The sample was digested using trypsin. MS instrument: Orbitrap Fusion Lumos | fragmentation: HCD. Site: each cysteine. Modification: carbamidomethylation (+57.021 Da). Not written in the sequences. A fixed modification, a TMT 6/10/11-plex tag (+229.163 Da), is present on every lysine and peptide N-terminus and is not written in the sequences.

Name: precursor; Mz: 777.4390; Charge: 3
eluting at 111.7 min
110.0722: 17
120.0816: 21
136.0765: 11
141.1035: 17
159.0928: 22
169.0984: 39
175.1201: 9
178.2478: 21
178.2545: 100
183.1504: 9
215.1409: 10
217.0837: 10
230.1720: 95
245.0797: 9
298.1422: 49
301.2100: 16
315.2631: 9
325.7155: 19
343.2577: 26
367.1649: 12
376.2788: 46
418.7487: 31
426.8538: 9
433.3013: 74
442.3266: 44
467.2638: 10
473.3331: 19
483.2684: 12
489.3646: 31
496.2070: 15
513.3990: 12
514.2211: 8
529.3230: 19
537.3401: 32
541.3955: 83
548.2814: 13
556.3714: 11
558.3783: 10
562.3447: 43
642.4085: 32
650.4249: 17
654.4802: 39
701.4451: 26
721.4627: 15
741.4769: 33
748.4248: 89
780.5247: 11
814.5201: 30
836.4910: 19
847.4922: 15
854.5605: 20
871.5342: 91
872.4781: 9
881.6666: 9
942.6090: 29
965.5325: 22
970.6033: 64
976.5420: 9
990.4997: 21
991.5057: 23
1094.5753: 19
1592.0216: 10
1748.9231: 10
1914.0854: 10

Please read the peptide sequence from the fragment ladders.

The 3+ precursor at m/z 777.4390 corresponds to a neutral mass of 2329.295 Da.

The y series goes from the C-terminus, and its starting value is water plus a proton (19.018):
y1 376.2788: +357.2610 = K(+229.16)
y2 433.3013: +57.0225 = G
y3 562.3447: +129.0434 = E
y4 748.4248: +186.0801 = W
y5 847.4922: +99.0674 = V
y6 976.5420: +129.0498 = E
MH+ exceeds the last y ion by 1353.76, corresponding to a gap, not read here

b ladder from the N-terminus, baseline proton = 1.007:
b1 343.2577: +342.2504 = L/I with the terminal +229.16
b2 442.3266: +99.0689 = V
b3 541.3955: +99.0689 = V
b4 654.4802: +113.0847 = L/I
b5 814.5201: +160.0399 = C(+57.02)
b6 871.5342: +57.0141 = G
b7 970.6033: +99.0691 = V

Joining the ladders at b 970.6033 and y 976.5420: 384.16 = a gap, not read here

Result: LVVLCGV<gap 384.16>EVWEGK, incomplete where a mass is shown. L is written for L/I.

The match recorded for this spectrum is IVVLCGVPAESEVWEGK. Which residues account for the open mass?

The gap of 384.16 is PAES, calculated 384.164.
Its calculated mass is 2329.276 Da, and the precursor gives 2329.295.

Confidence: near certain
Interpreted peaks: 141.1035 PA-CO internal, 159.0928 immonium W, 169.0984 PA internal, 217.0837 ES internal, 230.1720 cleaved tag, 298.1422 PAE internal, 315.2631 a_1, 343.2577 b_1, 376.2788 y_1, 433.3013 y_2, 442.3266 b_2, 513.3990 a_3, 514.2211 PAESE internal, 541.3955 b_3, 562.3447 y_3, 654.4802 b_4, 748.4248 y_4, 814.5201 b_5, 847.4922 y_5, 871.5342 b_6, 942.6090 a_7, 970.6033 b_7, 976.5420 y_6